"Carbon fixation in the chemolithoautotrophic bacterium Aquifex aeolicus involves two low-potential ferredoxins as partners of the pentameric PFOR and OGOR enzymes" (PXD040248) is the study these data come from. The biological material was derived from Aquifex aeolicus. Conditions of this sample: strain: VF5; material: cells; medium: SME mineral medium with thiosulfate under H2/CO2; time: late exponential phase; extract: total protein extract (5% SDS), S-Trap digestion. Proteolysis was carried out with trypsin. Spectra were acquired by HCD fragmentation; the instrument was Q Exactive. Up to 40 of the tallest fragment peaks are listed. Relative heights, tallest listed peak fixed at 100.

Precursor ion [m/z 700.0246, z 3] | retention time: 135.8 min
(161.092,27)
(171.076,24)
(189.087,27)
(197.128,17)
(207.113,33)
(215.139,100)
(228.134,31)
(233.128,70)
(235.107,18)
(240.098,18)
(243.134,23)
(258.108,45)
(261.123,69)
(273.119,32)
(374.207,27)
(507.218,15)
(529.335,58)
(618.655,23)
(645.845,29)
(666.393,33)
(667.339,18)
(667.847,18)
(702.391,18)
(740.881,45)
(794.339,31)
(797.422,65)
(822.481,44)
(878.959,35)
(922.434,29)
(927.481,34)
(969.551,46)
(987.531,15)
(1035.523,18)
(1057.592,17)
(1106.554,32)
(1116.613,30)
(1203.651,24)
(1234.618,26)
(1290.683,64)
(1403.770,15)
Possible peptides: {"STSFSNAISSFFGVHPATLK": "probable, 90%"}
Mods: none | Chemical formula: C96H144N24O29 | Theoretical neutral mass: 2097.0531 Da | Mass error: -0.5 ppm | Share of listed intensity explained: 38% | Cleavages seen: 9 of 19 | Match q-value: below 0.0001 | Source protein: Flagellar L-ring protein (flgH, O67609) | Order not shown by the fragments: S1-T2, S3-A7, G13-V14, P16-K20
Ions assigned: 161.092 a2, 171.076 b2-H2O, 189.087 b2, 258.108 b3-H2O, 273.119 internal-SNA, 529.335 y5, 645.845 y12²⁺, 666.393 y6, 702.391 y13²⁺, 822.481 y8, 969.551 y9, 1116.613 y10, 1203.651 y11, 1290.683 y12, 1403.770 y13